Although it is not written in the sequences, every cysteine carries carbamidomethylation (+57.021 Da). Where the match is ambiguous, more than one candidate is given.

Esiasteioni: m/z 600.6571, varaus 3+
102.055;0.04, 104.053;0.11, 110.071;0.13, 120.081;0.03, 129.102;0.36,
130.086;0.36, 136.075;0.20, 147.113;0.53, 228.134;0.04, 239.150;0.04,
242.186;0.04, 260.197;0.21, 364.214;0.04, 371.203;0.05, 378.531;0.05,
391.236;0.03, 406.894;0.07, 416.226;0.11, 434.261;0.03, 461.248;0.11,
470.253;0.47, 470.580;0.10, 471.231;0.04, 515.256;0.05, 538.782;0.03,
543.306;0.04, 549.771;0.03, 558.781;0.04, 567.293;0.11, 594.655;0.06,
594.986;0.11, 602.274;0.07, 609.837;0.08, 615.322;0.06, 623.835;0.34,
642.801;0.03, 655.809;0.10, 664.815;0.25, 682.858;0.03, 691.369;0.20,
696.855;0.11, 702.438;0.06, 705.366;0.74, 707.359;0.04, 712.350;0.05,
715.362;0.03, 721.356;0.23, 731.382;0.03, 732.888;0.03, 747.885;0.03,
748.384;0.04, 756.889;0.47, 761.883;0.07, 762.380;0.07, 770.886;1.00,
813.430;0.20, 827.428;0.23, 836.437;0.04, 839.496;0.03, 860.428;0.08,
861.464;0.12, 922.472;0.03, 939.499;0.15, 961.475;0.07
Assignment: VRDSLRPDHGLYMIK
Assignment confidence: almost certain, 99%
Modifications: none; Intensity explained: 69%; Bond coverage: 10 of 14; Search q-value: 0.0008; Protein: Titin (TTN, Q8WZ42); Protein positions: 15695-15709
Fragment ions: 770.886 (b_13²⁺), 705.366 (b_12²⁺), 147.113 (y_1), 470.253 (b_8²⁺), 129.102 (y_1-H2O), 130.086 (y_1-NH3), 623.835 (b_11²⁺), 827.428 (b_14²⁺), 260.197 (y_2), 136.075 (imm(Y)), 939.499 (b_8), 110.071 (imm(H)), 861.464 (y_7), 104.053 (imm(M)), 461.248 (b_8-H2O²⁺), 594.986 (precursor-NH3³⁺), 567.293 (b_10²⁺), 696.855 (b_12-NH3²⁺), 762.380 (b_13-NH3²⁺), 761.883 (b_13-H2O²⁺), 594.655 (precursor-H2O³⁺), 615.322 (y_10²⁺), 371.203 (b_3), 364.214 (b_6²⁺), 239.150 (b_2-NH3), 471.231 (int(HGLY)), 558.781 (b_10-NH3²⁺), 242.186 (y_2-H2O), 391.236 (y_3), 922.472 (b_8-NH3), 538.782 (b_9²⁺), 120.081 (b_2-NH3²⁺)

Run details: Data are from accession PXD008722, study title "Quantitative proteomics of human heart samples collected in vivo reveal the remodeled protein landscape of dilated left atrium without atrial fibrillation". The analysed material came from Homo sapiens. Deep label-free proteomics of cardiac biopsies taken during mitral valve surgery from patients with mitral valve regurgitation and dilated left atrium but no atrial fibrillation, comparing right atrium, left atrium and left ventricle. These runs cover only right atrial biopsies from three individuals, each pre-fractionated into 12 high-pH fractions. The sample: material: right atrium biopsy; clinical group: mitral valve regurgitation; fraction: 2. Digestion protease: trypsin. Mass spectrometer: Q Exactive. Fragmentation method: HCD.